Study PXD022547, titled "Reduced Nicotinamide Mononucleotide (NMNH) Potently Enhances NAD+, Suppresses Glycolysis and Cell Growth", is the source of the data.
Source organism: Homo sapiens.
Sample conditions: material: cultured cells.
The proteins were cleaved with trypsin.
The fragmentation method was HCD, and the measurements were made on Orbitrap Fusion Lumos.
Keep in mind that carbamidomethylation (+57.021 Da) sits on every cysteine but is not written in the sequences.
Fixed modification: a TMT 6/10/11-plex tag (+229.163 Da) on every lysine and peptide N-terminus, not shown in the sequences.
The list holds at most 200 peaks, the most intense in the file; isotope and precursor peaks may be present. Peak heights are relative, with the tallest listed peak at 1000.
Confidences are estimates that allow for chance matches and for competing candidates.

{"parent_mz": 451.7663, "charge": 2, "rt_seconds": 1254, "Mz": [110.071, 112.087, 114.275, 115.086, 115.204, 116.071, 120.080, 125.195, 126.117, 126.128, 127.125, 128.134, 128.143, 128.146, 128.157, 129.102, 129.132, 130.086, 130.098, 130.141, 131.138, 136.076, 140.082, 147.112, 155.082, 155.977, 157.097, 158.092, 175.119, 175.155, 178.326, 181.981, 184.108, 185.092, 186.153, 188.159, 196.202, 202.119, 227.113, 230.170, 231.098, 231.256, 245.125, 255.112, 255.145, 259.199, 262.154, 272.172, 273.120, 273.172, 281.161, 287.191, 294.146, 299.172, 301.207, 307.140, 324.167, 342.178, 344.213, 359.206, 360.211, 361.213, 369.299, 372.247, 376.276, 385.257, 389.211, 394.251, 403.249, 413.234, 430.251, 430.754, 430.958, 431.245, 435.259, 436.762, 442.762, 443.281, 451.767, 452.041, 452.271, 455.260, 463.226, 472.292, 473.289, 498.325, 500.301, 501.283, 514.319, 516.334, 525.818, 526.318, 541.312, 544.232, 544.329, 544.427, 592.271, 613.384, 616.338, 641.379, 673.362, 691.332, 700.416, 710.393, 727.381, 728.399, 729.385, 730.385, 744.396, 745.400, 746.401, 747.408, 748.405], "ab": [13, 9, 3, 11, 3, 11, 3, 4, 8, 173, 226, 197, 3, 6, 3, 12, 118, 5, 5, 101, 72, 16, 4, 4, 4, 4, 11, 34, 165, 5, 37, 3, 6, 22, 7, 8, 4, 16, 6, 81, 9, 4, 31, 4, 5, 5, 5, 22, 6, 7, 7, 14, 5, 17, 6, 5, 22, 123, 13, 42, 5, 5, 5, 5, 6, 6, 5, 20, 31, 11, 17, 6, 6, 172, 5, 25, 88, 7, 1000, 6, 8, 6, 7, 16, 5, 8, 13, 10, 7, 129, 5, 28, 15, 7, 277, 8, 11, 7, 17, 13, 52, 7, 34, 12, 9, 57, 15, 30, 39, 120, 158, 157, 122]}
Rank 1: GGSLPSR 0.99
PTMs: only the fixed ones
Formula: C35[13C]4H68N11[15N]O12
Theoretical neutral mass: 901.5184 Da
Cleavages seen: 6 of 6
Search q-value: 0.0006
Protein match: Basement membrane-specific heparan sulfate proteoglycan core protein (HSPG2, P98160)
Organism: Homo sapiens
Neutral mass: 901.518 Da
Order not shown by the fragments: none
Annotated peaks:
451.767: p++
544.329: b4+
127.125: tag reporter
128.134: tag reporter
126.128: tag reporter
431.245: b3+
175.119: y1+
516.334: a4+
342.178: y3-NH3+
129.132: tag reporter
130.141: tag reporter
442.762: p-H2O++
230.170: cleaved tag
131.138: tag reporter
359.206: y3+
158.092: y1-NH3+
403.249: a3+
245.125: y2-NH3+
526.318: b4-H2O+
185.092: int. PS
616.338: y6+
472.292: y4+
541.312: y5-H2O+
287.191: b1+
641.379: b5+
344.213: b2+
710.393: b6-H2O+
157.097: int. PS-CO
413.234: b3-H2O+
112.087: imm R-NH3
452.271: p++ isotope
126.117: tag reporter
613.384: a5+
455.260: y4-NH3+
262.154: y2+
259.199: a1+
360.211: y3+ isotope